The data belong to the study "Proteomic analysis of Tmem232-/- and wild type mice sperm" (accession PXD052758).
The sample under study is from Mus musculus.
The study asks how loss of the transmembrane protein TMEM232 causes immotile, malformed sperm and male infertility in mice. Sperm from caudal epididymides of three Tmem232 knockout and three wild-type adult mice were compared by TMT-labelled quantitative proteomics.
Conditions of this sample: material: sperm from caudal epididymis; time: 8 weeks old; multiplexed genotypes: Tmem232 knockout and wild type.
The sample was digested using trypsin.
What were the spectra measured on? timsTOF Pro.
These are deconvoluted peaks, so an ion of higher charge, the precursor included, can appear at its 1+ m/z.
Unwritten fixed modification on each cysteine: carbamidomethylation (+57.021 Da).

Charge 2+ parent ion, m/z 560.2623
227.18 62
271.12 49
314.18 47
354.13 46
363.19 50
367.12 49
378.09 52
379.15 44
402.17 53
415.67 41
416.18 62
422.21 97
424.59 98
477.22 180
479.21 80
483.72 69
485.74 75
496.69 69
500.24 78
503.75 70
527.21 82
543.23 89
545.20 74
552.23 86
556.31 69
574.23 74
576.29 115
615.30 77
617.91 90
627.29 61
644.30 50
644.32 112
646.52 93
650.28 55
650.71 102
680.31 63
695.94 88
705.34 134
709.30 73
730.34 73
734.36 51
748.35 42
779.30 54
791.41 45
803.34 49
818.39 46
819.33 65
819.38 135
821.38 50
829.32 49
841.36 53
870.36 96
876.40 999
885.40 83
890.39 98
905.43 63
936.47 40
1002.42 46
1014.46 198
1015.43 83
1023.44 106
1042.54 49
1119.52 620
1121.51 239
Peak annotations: y3 +MGR 363.19; y4 +N 477.22; y5 +V 576.29; y6 +E 705.34; y7 +N 819.38; y8 +G 876.40; b5-NH3 527.21; prec 1119.52
Likeliest peptide: DKGNEVNMGR
Estimated confidence: secure, 99%
Elemental formula: C43H74N16O17S | Calculated monoisotopic mass: 1118.5139 Da | Precursor mass error: -3.4 ppm | Share of listed intensity explained: 36% | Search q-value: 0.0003 | Precursor neutral mass: 1118.510 Da